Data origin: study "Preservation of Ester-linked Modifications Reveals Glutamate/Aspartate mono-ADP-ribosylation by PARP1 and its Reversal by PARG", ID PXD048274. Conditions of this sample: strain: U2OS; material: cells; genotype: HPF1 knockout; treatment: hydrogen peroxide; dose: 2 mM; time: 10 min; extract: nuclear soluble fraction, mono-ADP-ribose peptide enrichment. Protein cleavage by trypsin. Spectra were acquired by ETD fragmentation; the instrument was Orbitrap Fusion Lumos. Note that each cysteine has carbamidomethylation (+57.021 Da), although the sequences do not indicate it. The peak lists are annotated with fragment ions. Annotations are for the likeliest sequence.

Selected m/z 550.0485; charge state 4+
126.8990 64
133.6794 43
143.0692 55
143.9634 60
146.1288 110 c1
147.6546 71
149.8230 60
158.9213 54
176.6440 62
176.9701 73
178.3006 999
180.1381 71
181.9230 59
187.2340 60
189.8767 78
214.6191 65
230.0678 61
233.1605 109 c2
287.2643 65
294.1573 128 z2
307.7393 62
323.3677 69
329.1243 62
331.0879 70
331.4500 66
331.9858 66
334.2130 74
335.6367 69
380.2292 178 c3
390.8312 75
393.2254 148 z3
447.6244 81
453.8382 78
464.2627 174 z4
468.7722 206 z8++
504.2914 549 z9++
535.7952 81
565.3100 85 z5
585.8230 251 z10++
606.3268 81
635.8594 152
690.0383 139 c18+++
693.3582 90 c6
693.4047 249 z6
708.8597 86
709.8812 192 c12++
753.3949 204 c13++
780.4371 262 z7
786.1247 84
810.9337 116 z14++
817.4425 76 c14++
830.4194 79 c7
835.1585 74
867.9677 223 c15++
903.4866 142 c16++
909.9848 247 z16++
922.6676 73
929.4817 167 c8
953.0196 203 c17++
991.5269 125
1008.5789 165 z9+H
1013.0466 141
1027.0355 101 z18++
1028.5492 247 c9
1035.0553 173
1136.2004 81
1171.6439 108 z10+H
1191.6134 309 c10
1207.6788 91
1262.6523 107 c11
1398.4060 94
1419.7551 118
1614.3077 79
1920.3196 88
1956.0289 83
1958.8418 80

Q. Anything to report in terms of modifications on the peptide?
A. Negative.

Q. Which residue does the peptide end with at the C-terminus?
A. K, that is, lysine.

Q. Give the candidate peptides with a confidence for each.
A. {"KSFTPDHVVYARSKTAVYK": 0.99}

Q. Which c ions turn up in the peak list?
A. c1, c2, c3, c6, c7, c8, c9, c10, c11, c12, c13, c14, c15, c16, c17 and c18.

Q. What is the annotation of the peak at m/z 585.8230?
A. That's z10++ at m/z 585.8230, in other words the last 10 residues (YARSKTAVYK), charge 2+.

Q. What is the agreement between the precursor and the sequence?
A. m/z (calc) = 550.0496; error = -1.9 ppm.